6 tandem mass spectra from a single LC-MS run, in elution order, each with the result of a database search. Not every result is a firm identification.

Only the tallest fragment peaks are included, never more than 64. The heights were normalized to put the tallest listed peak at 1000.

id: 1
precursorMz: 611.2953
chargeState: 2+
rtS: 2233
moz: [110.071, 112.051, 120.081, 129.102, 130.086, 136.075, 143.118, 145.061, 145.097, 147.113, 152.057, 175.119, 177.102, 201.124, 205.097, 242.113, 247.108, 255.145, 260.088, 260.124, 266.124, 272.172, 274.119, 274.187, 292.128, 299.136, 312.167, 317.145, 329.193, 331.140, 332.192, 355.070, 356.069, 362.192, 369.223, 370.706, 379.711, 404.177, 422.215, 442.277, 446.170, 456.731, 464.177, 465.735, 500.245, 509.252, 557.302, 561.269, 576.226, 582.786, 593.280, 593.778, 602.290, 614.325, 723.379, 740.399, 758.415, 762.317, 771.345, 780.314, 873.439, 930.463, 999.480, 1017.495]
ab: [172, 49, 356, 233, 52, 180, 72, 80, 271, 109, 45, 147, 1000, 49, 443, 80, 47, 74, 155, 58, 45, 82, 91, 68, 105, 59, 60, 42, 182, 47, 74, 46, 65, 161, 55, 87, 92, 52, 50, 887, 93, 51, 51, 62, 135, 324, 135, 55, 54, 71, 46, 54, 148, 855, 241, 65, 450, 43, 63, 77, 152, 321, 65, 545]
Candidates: no confident match
Measured neutral mass: 1220.576 Da

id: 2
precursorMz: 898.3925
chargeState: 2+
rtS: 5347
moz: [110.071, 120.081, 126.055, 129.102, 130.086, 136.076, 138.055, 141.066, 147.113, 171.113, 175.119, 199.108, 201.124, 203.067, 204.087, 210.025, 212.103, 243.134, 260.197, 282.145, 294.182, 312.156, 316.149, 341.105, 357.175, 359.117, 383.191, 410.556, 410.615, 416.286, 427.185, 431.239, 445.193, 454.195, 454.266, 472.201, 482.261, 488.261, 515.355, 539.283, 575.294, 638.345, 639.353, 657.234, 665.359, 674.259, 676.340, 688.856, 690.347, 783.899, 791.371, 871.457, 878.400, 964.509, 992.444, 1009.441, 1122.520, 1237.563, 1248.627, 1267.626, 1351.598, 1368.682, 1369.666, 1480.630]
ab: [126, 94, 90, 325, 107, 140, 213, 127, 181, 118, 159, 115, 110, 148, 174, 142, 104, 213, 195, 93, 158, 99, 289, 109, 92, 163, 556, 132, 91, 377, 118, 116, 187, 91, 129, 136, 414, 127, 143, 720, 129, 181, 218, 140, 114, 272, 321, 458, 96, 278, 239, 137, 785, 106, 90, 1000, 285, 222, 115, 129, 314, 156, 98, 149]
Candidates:
1) SDIENDIMSDTSGHFK (likely)
Measured neutral mass: 1794.770 Da
Explained peaks: 1009.441 -> y9, 878.400 -> y8, 129.102 -> y1-H2O, 676.340 -> y6, 1351.598 -> y12, 316.149 -> b3, 1122.520 -> y10, 674.259 -> b6, 791.371 -> y7, 1237.563 -> y11, 243.134 -> int IE, 445.193 -> b4, 147.113 -> y1, 359.117 -> int END, 294.182 -> y2, 1480.630 -> y13, 203.067 -> b2, 657.234 -> b6-NH3, 472.201 -> int DIEN, 575.294 -> y5, 488.261 -> y4, 110.071 -> imm H, 427.185 -> b4-H2O, 431.239 -> y3, 130.086 -> y1-NH3, 120.081 -> imm F, 357.175 -> int IEN

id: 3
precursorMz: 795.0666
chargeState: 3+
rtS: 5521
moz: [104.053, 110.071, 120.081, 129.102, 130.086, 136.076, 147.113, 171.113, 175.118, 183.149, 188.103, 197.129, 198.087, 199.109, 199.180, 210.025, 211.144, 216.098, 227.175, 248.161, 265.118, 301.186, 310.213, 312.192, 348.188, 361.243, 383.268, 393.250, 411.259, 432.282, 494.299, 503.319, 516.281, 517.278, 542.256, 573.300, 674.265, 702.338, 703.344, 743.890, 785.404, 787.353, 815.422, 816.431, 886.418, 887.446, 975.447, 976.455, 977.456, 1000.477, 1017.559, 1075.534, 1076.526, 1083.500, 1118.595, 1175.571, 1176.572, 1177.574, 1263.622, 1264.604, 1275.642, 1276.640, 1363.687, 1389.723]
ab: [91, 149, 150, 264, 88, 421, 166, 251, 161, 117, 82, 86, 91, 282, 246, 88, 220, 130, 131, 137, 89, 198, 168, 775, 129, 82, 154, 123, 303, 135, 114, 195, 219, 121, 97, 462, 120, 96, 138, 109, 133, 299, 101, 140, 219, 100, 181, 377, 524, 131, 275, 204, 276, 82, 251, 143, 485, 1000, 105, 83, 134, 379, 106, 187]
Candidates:
1) MYHNGALLSNYTGEQTVAAITK picked at isotope +1 (very likely)
Share of listed intensity explained: 22%; Protein: Thioredoxin domain-containing protein (DPMN_183120, A0A9D4DIH0); Measured neutral mass: 2382.178 Da (M+1 peak)
Explained peaks: 136.076 -> imm Y, 787.353 -> b7, 1017.559 -> y10, 129.102 -> y1-H2O, 1118.595 -> y11, 503.319 -> y5, 147.113 -> y1, 110.071 -> imm H, 248.161 -> y2, 432.282 -> y4, 674.265 -> b6, 542.256 -> b10-H2O^2, 104.053 -> imm M, 130.086 -> y1-NH3, 361.243 -> y3, 1083.500 -> b10-H2O

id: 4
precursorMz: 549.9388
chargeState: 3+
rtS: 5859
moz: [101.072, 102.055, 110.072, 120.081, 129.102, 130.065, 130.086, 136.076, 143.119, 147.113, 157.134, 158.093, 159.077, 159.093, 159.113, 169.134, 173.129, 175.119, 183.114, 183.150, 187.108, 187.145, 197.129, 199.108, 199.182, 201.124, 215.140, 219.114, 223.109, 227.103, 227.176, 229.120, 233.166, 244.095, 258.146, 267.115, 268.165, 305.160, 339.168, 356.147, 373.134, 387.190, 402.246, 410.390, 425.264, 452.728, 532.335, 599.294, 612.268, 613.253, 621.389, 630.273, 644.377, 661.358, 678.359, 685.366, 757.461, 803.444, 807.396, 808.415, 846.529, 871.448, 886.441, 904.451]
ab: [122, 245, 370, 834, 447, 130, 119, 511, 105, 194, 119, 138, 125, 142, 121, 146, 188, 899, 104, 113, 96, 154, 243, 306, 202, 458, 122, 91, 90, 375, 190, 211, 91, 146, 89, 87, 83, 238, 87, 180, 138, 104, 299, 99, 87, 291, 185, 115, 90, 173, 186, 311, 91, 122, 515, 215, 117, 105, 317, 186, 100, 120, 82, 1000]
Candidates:
1) TGVENEIPEEFGAVR picked at isotope +1 (near certain)
Share of listed intensity explained: 42%; Protein: Echinoderm microtubule-associated protein-like 2 (DPMN_101980, A0A9D4LKE9); Measured neutral mass: 1646.795 Da (M+1 peak)
Explained peaks: 904.451 -> y8, 175.119 -> y1, 120.081 -> imm F, 678.359 -> y6, 807.396 -> y7, 630.273 -> b6, 402.246 -> y4, 452.728 -> y8^2, 102.055 -> imm E, 356.147 -> int PEE, 613.253 -> b6-NH3, 158.093 -> y1-NH3, 373.134 -> int ENE, 159.077 -> b2, 387.190 -> b4, 612.268 -> b6-H2O, 258.146 -> b3, 886.441 -> y8-H2O

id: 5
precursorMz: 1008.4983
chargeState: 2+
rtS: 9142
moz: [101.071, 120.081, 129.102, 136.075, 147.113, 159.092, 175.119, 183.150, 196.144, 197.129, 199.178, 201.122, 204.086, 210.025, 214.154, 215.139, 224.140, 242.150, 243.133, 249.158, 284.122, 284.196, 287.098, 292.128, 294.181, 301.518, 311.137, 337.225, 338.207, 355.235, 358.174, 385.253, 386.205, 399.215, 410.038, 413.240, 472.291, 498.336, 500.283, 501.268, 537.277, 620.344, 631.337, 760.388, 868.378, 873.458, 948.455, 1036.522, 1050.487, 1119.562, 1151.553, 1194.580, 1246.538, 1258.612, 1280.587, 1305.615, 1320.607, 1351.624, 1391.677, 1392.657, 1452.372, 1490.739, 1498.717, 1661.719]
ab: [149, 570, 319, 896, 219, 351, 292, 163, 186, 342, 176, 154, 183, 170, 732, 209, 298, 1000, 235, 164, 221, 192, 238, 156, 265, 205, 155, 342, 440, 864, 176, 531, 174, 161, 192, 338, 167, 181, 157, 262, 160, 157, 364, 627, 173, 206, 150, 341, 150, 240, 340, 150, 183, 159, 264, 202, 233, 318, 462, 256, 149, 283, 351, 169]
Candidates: no confident match
Measured neutral mass: 2014.982 Da

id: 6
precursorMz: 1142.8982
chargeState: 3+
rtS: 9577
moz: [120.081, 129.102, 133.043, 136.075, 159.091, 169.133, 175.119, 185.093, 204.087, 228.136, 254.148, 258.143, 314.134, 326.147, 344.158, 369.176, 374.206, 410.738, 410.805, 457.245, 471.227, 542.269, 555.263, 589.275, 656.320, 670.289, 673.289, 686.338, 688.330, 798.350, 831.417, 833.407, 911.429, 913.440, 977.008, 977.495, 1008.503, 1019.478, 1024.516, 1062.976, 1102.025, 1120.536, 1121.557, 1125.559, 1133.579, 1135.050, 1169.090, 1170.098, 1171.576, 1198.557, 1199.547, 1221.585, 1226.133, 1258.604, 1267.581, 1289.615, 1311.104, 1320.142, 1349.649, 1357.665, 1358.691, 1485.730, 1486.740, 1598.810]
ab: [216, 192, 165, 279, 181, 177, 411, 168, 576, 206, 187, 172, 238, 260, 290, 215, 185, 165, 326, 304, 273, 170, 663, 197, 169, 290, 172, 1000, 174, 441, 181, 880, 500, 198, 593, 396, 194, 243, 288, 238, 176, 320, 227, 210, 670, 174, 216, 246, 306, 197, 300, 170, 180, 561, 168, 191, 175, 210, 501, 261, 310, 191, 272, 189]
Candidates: no peptide assigned
Measured neutral mass: 3425.673 Da

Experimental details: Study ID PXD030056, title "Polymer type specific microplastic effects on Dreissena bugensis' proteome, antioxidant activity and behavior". Sample species: Dreissena rostriformis bugensis. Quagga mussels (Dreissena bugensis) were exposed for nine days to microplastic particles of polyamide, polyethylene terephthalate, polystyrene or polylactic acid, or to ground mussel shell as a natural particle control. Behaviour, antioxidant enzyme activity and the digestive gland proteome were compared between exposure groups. Recorded for this sample: material: digestive gland. Proteolysis: trypsin. What were the spectra measured on? Q Exactive HF-X.